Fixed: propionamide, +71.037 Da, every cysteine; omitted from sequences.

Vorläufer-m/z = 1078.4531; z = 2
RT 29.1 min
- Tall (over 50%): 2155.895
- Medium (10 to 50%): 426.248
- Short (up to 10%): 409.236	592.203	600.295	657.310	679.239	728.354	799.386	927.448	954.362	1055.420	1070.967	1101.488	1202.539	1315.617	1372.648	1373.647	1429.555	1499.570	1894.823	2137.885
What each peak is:
ion	m/z
y4	426.248
y5	600.295
y6	657.310
y7	728.354
y8	799.386
y9	927.448
y10	1101.488
y11	1202.539
y12	1315.617
y13	1372.648
y18	1894.823
b9	954.362
b10	1055.420
b14	1499.570
parent	2155.895
y13 isotope	1373.647
Suggested sequence: CSCSSSSGLTCQAAGCPPGR
Confidence: 99%
Mods: only the fixed ones
Theoretical neutral mass: 2154.8915 Da
Mass error: +0.1 ppm
Explained intensity: 95%
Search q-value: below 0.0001
Protein match: IgGFc-binding protein (FCGBP, Q9Y6R7)
Taxon: Homo sapiens
Precursor neutral mass: 2154.892 Da

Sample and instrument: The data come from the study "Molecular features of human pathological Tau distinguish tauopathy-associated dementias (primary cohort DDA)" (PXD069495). The sample was sourced from Homo sapiens. Experimental condition: material: cerebral cortex; clinical group: Alzheimer disease; extract: sarkosyl-insoluble fraction. Proteins were proteolysed with trypsin. Which instrument? timsTOF Pro.